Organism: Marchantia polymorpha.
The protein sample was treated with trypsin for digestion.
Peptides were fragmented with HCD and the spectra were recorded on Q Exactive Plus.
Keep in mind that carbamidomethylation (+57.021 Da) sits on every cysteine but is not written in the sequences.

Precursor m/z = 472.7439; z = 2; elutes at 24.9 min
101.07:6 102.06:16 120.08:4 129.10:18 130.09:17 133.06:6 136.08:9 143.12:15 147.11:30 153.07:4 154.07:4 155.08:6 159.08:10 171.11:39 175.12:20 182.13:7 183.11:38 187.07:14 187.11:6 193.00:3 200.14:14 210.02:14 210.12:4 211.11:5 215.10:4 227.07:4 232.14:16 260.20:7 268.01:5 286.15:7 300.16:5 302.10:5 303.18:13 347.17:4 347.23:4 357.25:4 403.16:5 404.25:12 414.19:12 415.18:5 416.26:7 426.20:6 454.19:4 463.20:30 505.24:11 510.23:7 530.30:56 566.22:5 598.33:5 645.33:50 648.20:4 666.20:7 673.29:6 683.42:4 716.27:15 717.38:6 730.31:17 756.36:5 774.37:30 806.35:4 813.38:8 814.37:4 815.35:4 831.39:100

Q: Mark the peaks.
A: y8 = 831.39, y5 = 530.30, y6 = 645.33, b2 = 171.11, y7 = 774.37, y1 = 175.12, E immonium = 102.06, a2 = 143.12, int(GE) = 187.07, y2 = 303.18, int(GE-28) = 159.08, y8-18 = 813.38, y2-17 = 286.15, y3 = 416.26, Q immonium = 101.07, y7-18 = 756.36, b3 = 300.16, b4 = 415.18, int(GED) = 302.10, y8-17 = 814.37, b5-18 = 454.19

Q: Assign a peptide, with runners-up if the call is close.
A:
- LGEDGGIQR, 0.99

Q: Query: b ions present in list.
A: b2, b3 and b4.